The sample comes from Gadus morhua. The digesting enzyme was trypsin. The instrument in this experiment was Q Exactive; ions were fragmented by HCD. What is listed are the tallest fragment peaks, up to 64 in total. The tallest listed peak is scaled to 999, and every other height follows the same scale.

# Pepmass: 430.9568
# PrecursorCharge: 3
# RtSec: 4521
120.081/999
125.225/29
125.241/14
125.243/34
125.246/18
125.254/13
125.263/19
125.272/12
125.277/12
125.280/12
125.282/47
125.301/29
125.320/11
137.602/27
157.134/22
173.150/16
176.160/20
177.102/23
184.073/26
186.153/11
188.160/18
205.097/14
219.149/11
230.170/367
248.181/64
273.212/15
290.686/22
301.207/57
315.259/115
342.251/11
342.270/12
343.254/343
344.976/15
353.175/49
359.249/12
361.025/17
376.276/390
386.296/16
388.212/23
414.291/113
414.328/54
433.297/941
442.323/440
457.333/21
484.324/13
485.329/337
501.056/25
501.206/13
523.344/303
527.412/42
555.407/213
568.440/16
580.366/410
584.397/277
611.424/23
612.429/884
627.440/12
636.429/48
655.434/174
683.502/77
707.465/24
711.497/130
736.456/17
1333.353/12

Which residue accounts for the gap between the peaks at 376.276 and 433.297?
For a gap of 57.021, the match is glycine (G), with residue mass 57.021.

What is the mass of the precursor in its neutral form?
Result 1289.849 Da; calc: (m/z − 1.00728) × 3.

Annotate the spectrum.
y1 at 376.276 | y2 at 433.297 | y3 at 580.366 | y3++ at 290.686 | y5 at 736.456 | b1 at 343.254 | b2 at 442.323 | b3 at 555.407 | b4 at 612.429 | b5 at 711.497 | y1-NH3 at 359.249 | a1 at 315.259 | a2 at 414.328 | a3 at 527.412 | a5 at 683.502 | internal FG-CO at 177.102 | internal FG at 205.097 | immonium F at 120.081 | intact tag at 230.170

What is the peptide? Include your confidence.
(tmt)-IVIGVFGK(tmt) 99%

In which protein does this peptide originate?
Peptidyl-prolyl cis-trans isomerase (ppib, A0A8C4ZSH5), residues 60 to 67.

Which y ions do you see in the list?
y1, y2, y3 and y5.

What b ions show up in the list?
b1, b2, b3, b4 and b5.